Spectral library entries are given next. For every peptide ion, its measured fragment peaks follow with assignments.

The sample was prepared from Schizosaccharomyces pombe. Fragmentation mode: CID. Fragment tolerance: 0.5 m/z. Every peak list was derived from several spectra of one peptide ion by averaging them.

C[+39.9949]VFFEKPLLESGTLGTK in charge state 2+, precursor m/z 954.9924
277.20	3	?
390.30	7	b3
424.10	7	?
452.40	3	?
519.20	4	?
537.40	3	b4
558.50	3	?
581.50	4	?
622.50	12	y12²⁺
623.10	3	?
663.40	10	y7
761.50	3	?
765.30	4	?
774.50	5	y8-H2O
782.30	4	?
789.00	6	?
792.60	14	y8
793.30	3	?
817.00	3	?
840.80	4	?
846.10	5	?
864.80	6	?
873.50	3	b7-H2O
882.20	3	?
893.60	5	?
902.60	5	?
904.40	4	?
905.50	6	y9
906.50	6	?
909.40	5	?
913.10	4	?
914.60	3	?
919.50	5	?
920.00	11	?
921.00	5	?
924.00	4	?
933.30	14	?
934.60	3	?
937.60	14	?
940.20	7	?
946.30	7	?
987.70	5	?
989.40	3	?
1091.50	3	?
1097.30	10	?
1098.20	4	?
1098.70	3	y11-NH3
1115.60	100	y11
1116.50	42	y11 iso1
1117.80	10	b9
1144.40	4	?
1189.00	3	?
1221.90	3	?
1226.00	9	?
1226.60	4	?
1243.70	10	y12
1244.80	3	y12 iso1
1246.70	5	b10
1318.90	4	?
1334.70	3	?
1372.80	5	?
1373.70	4	?
1383.90	3	?
1520.90	3	?
Probability: 99%

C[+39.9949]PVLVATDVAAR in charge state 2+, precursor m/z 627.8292
246.20	12	y2
317.20	6	y3
416.40	9	y4
425.10	4	a4
453.30	18	b4
518.60	8	?
524.20	5	a5
531.40	11	y5
552.20	83	b5
569.40	3	?
571.20	4	?
574.60	6	?
578.20	3	?
579.50	4	?
583.50	4	?
585.30	4	?
590.70	5	?
592.40	19	?
595.60	5	?
596.80	5	?
598.10	4	?
599.50	5	?
600.40	9	?
601.30	22	?
603.60	4	?
604.20	4	?
606.00	10	?
606.30	10	?
607.50	5	?
609.40	15	?
610.20	10	?
611.80	5	?
612.30	8	?
612.80	7	?
615.30	13	y6-NH3
616.30	11	?
617.90	17	?
618.70	59	precursor-H2O²⁺
619.40	11	?
685.40	7	y7-H2O
703.40	100	y7
705.50	4	?
717.20	4	?
720.10	5	?
724.40	9	b7
726.90	4	?
729.80	5	?
737.30	4	?
748.50	4	?
753.40	4	?
753.90	4	?
759.40	13	?
760.30	4	?
790.50	4	?
802.40	20	y8
803.70	5	?
817.10	4	?
818.10	4	?
839.20	4	?
915.60	4	y9
922.50	5	?
938.30	12	b9
1009.40	45	b10
1080.40	17	b11
Probability: 99%

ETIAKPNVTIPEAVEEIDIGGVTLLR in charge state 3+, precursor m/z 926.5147
288.30	10	y2
401.40	20	y3
502.40	61	y4
503.40	8	y4 iso1
507.40	12	?
525.30	25	?
601.40	16	y5
653.50	15	?
655.30	9	?
658.50	100	y6
659.50	15	y6 iso1
715.50	90	y7
716.50	14	y7 iso1
724.40	15	?
768.40	10	?
828.50	20	y8
837.10	9	?
847.30	8	y16-H2O²⁺
856.20	19	y16²⁺
861.30	10	b16²⁺
883.40	15	?
890.90	14	?
904.10	17	?
908.80	26	?
909.60	15	?
914.40	17	?
943.50	17	y9
968.20	8	?
975.60	24	b18²⁺
996.50	18	?
1023.10	19	b19-H2O²⁺
1032.10	34	b19²⁺
1032.70	13	?
1049.50	14	?
1050.60	9	?
1051.50	25	?
1056.60	15	y10
1060.60	62	b20²⁺
1061.70	18	?
1067.60	31	b10
1068.50	10	b10 iso1
1074.60	8	?
1080.10	10	b21-H2O²⁺
1089.50	16	b21²⁺
1124.70	9	?
1129.90	22	?
1137.70	15	?
1138.80	88	b22²⁺
1180.00	20	?
1181.10	12	?
1182.60	8	y22²⁺
1189.30	69	b23²⁺
1227.60	8	?
1236.80	23	b24-H2O²⁺
1245.80	67	b24²⁺
1246.80	15	?
1292.60	14	?
1293.50	12	?
1302.40	42	b25²⁺
1302.80	23	?
1467.60	8	?
1520.70	16	?
1538.80	12	?
1595.70	12	?
Probability: 99%

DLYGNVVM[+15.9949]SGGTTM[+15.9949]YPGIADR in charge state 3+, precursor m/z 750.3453
314.70	9	y6²⁺
361.20	13	y3
396.30	7	y7²⁺
520.40	6	y9²⁺
531.40	7	y5
628.30	55	y6
629.40	9	y6 iso1
645.40	11	?
647.40	8	b13-H2O²⁺
662.30	33	b6
663.40	6	b6 iso1
668.50	31	?
671.40	16	y13²⁺
712.00	8	?
712.70	5	?
714.70	9	?
715.40	14	?
718.80	5	?
721.00	19	b14-H2O²⁺
721.50	7	?
723.50	11	?
725.20	5	?
726.00	4	?
729.30	14	?
730.40	13	?
732.50	18	?
733.20	7	?
736.00	14	y14-H2O²⁺
736.50	5	?
738.50	100	?
739.20	7	?
741.10	17	?
742.00	6	?
761.40	5	b7
776.50	6	?
785.50	23	y15-H2O²⁺
791.40	28	y7
792.40	7	y7 iso1
793.70	8	?
794.50	39	y15²⁺
802.50	18	b15-H2O²⁺
811.50	20	b15²⁺
835.00	5	y16-H2O²⁺
844.00	5	y16²⁺
891.60	6	?
892.50	5	?
908.40	8	b8
911.60	5	?
920.60	26	y18-H2O²⁺
929.50	15	y18²⁺
935.90	11	b18-H2O²⁺
936.50	6	?
938.40	12	y8
945.10	19	b18²⁺
946.00	6	?
960.40	5	?
971.70	5	?
980.50	10	b19²⁺
993.30	4	?
1002.20	28	?
1011.10	13	y19²⁺
1039.50	5	y9
1458.60	5	b14
1621.60	5	b15
Probability: 99%